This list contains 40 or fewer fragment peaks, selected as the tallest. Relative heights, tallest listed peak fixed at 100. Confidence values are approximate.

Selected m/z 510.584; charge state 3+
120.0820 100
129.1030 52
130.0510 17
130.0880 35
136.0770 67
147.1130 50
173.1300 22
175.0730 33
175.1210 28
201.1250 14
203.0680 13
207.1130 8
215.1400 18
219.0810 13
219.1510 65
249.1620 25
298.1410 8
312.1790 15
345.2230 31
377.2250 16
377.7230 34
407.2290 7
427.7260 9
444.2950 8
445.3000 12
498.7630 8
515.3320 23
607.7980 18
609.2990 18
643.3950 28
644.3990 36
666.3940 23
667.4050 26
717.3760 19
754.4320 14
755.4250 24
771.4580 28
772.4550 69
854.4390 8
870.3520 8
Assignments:
  129.1030 y1-H2O
  130.0880 y1-NH3
  147.1130 y1
  173.1300 y3²⁺
  175.0730 a2
  203.0680 b2
  298.1410 b3-H2O
  427.7260 y8²⁺
  498.7630 y10²⁺
  607.7980 y12²⁺
  717.3760 y7
  854.4390 y8
Possible peptides:
1) DSLSMAAHADGEVVK [0.99]
Formula: C63H104N18O24S
Monoisotopic mass: 1528.7192 Da
Measured neutral mass: 1528.730 Da
Order taken from the database: D1-S2, S4-M5, A9-E12

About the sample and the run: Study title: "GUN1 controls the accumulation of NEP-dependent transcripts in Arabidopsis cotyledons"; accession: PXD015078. The sample was obtained from Arabidopsis thaliana. Sample conditions: strain: Col-0; genotype: wild type; material: seedlings (cotyledons); treatment: lincomycin; time: 6 days after sowing; extract: soluble protein fraction. Protein cleavage by trypsin. Mass spectrometer: Q Exactive.